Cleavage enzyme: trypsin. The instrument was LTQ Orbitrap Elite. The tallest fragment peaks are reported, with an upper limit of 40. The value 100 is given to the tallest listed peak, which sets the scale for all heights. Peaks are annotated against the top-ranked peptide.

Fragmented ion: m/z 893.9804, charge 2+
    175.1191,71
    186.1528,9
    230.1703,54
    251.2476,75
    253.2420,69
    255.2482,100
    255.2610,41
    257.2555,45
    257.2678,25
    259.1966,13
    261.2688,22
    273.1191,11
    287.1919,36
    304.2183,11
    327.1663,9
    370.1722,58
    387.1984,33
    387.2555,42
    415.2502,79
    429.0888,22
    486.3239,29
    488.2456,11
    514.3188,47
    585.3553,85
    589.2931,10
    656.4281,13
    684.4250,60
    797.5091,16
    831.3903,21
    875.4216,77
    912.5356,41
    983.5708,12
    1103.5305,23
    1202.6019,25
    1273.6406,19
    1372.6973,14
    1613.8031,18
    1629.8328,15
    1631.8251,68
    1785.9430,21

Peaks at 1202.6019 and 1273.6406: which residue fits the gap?
Delta = 71.0387; match: alanine (A) (residue mass 71.0371).

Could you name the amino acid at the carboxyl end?
Arginine, R.

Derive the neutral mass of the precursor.
By the relation M = (m/z − 1.00728) × 2, M is 1785.946 Da.

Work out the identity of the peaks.
  175.1191 y1
  387.1984 y3
  488.2456 y4
  589.2931 y5
  875.4216 y8
  1103.5305 y10
  1202.6019 y11
  1273.6406 y12
  1372.6973 y13
  287.1919 b1
  415.2502 b2
  514.3188 b3
  585.3553 b4
  684.4250 b5
  797.5091 b6
  912.5356 b7
  983.5708 b8
  273.1191 y2-NH3
  370.1722 y3-NH3
  259.1966 a1
  387.2555 a2
  486.3239 a3
  656.4281 a5
  230.1703 cleaved tag

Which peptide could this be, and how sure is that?
1) (+229.16)-GQVAVLDATNTTPDR, near certain

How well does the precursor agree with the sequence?
Taking 893.9785 as the calculated m/z, the error equals +2.2 ppm.

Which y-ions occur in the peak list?
y1, y3, y4, y5, y8, y10, y11, y12 and y13.

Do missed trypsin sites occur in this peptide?
Missed sites: 0.